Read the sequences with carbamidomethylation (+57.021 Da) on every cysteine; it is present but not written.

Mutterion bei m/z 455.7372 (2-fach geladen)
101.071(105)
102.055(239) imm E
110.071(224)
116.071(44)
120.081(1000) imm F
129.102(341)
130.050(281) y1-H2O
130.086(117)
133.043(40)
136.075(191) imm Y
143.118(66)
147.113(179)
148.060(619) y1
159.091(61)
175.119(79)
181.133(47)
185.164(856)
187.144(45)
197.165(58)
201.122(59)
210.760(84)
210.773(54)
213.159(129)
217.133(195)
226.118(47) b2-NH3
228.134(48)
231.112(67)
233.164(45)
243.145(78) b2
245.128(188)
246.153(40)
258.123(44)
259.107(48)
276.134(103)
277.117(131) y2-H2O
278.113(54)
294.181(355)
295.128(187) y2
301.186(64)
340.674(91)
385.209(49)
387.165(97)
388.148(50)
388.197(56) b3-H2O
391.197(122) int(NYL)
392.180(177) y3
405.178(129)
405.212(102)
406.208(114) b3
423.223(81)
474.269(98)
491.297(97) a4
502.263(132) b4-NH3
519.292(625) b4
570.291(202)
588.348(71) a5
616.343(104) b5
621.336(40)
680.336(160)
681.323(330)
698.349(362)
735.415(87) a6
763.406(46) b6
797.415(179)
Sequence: KNYLPFE (confidence 0.95)
Error: +0.3 ppm; Precursor neutral mass: 909.460 Da; Termini: one end was not made by the enzyme

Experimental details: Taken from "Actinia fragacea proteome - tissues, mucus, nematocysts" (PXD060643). The sample is from Actinia fragacea. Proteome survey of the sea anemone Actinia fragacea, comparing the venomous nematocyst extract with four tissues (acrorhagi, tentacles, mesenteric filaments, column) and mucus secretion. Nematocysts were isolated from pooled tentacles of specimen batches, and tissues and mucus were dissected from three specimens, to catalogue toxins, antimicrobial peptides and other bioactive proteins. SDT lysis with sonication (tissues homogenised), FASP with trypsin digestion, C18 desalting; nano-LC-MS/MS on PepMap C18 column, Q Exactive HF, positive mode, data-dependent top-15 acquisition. Conditions of this sample: extract: SDT buffer protein extract, trypsin digest. The protease used was trypsin. Measurements were performed with Q Exactive HF as the instrument.